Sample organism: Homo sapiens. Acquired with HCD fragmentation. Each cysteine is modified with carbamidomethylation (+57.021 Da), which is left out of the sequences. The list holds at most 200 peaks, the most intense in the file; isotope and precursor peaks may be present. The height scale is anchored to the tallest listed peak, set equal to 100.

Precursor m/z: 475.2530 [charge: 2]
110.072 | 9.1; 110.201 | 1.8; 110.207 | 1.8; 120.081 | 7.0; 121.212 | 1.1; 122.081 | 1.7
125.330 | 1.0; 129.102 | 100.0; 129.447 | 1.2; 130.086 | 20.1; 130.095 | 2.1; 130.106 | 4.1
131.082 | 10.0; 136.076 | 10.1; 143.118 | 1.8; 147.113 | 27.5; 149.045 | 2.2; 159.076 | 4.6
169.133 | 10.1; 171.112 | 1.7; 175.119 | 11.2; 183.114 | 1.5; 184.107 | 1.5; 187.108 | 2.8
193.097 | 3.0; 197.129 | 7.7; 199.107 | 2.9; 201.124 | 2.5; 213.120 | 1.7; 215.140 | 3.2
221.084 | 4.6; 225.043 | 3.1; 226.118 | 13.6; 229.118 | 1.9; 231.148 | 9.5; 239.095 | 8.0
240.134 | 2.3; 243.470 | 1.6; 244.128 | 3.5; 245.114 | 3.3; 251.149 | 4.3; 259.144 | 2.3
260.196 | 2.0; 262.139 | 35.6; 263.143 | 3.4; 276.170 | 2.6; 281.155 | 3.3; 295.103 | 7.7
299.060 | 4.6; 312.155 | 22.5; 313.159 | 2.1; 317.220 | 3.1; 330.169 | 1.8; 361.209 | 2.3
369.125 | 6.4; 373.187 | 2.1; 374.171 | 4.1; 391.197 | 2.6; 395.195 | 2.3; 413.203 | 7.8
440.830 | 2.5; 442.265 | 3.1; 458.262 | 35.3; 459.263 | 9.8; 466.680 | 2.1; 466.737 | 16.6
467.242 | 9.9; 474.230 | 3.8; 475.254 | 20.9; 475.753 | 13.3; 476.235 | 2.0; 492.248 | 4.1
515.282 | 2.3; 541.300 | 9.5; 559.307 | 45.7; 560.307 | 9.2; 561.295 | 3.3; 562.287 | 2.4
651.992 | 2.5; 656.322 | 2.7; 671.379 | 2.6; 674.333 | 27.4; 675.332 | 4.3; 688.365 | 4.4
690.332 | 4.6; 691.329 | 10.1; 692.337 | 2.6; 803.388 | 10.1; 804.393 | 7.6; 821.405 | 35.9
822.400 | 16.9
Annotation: y1 = 147.113, y2 = 262.139, y3 = 361.209, y4 = 458.262, y5 = 559.307, y6 = 674.333, y7 = 821.405, b2 = 276.170, b3 = 391.197, b4 = 492.248, b6 = 688.365, b7 = 803.388, y1-18 = 129.102, y1-17 = 130.086, y2-18 = 244.128, y2-17 = 245.114, y5-18 = 541.300, y6-18 = 656.322, b2-17 = 259.144, b3-18 = 373.187, b3-17 = 374.171, precursor-17^2 = 466.737, precursor^2 = 475.254, int(PV-28) = 169.133, int(TP-28) = 171.112, int(PV) = 197.129, int(TP) = 199.107, int(PVD) = 312.155, int(DTPV) = 413.203, Imm-F = 120.081, y2 iso1 = 263.143, int(PVD) iso1 = 313.159, y4 iso1 = 459.263, precursor-17^2 iso1 = 467.242, precursor^2 iso1 = 475.753, y5 iso1 = 560.307, y6 iso1 = 675.332, b7 iso1 = 804.393
Candidate: KFDTPVDK (very strong)
Theoretical neutral mass: 948.4916 Da | Error: -0.2 ppm | Share of listed intensity explained: 71% | Organism: Homo sapiens | Observed mass: 948.491 Da